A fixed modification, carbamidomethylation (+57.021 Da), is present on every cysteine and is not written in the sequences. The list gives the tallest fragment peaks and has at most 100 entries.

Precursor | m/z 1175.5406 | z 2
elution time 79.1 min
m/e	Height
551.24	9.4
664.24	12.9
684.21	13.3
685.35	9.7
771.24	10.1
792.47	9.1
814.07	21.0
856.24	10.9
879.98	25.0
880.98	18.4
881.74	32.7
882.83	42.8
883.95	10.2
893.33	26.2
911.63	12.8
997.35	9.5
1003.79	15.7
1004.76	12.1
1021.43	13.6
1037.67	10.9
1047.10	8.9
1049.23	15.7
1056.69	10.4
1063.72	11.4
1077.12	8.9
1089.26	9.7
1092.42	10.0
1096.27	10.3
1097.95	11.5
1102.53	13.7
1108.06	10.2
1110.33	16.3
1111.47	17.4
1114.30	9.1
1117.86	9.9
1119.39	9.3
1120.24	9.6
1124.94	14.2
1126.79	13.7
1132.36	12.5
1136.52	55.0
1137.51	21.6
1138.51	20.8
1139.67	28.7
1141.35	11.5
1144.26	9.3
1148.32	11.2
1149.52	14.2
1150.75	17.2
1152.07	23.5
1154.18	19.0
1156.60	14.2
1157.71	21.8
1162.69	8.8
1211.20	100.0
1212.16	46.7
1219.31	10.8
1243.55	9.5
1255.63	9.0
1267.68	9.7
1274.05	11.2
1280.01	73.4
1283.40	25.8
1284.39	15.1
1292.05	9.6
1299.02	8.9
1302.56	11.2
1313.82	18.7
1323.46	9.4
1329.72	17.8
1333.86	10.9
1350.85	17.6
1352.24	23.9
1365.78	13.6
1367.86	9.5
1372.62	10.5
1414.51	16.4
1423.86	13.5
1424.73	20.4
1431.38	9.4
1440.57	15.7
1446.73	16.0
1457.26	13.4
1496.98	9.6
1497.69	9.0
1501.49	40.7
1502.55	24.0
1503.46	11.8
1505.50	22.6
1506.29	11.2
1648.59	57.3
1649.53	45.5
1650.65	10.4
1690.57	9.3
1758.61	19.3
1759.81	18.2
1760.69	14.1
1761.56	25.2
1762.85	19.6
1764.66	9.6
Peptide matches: {"GAEGSSNVFSMFDQTQIQEFK": "99%"}
Chemical formula: C102H152N26O36S
Theoretical neutral mass: 2349.0583 Da
Mass error: +3.5 ppm
Intensity explained: 24%
Cleavages seen: 11 of 20
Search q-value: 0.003
Measured neutral mass: 2349.067 Da
Order not shown by the fragments: G1-A2, E3-V8, Q18-K21
Identified fragments: y13 1648.59 | y9 1136.52 | y13 M+1 1649.53 | y12 1501.49 | y7 893.33 | y10 1283.40 | y12 M+1 1502.55 | y9 M+1 1137.51 | y19++ 1111.47 | y11 1414.51 | b11-H2O 1049.23 | y10 M+1 1284.39 | y8 1021.43 | b8-H2O 684.21 | y5 664.24 | y4 551.24 | y9-NH3 1119.39 | y6 792.47

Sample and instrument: Peptides were produced with trypsin as the protease. Ion dissociation was performed by CID. Expect fragment mass errors of up to 0.5 m/z.